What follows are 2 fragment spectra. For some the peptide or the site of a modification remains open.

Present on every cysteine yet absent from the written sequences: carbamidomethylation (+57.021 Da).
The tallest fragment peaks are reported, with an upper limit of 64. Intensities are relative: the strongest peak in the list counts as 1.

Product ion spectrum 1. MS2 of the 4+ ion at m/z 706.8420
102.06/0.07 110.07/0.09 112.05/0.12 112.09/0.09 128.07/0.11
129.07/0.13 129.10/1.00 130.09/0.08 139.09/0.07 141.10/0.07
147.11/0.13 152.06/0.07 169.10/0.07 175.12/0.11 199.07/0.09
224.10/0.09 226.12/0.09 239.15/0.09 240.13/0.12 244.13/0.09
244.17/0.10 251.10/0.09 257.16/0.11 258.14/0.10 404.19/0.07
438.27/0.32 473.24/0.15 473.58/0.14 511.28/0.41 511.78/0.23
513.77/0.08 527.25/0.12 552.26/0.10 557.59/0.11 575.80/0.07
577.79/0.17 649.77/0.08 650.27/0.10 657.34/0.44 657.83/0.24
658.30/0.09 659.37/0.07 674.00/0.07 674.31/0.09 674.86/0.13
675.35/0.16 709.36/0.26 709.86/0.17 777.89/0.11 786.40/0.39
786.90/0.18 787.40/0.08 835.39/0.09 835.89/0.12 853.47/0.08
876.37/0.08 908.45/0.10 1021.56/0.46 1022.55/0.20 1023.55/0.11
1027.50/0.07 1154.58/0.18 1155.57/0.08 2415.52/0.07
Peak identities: no assignments
Potential peptides: no reliable match
Precursor neutral mass: 2823.339 Da

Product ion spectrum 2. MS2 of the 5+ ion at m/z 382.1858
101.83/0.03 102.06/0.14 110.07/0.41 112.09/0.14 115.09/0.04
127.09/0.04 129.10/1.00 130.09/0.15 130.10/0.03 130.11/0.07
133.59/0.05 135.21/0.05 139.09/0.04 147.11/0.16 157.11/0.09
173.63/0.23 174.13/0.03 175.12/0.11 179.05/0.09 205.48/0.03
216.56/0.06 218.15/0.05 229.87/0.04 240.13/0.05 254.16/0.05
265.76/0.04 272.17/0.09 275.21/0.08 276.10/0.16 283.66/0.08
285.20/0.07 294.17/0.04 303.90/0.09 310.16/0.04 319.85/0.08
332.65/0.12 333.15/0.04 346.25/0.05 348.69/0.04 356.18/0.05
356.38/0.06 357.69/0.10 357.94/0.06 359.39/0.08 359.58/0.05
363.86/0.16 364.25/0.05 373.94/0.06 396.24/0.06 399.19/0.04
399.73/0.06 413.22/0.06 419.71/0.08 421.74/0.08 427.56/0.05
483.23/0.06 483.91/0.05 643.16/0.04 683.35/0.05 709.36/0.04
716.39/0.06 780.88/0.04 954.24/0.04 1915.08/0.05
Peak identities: no assignments
Potential peptides: no reliable match
Precursor neutral mass: 1905.893 Da

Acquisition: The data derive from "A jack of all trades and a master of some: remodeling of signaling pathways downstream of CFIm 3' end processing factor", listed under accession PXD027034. Sample: Homo sapiens. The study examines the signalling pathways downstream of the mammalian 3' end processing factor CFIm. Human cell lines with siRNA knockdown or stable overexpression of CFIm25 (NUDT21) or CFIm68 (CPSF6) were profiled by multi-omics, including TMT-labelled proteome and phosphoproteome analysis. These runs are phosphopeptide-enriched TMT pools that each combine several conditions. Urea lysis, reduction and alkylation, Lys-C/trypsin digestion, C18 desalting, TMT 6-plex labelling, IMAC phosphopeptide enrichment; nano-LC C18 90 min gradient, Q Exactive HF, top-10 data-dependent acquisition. Sample details: material: cultured cells (cell line). Mass spectrometer: Q Exactive HF. The fragment scans are low resolution (about ±0.5 m/z).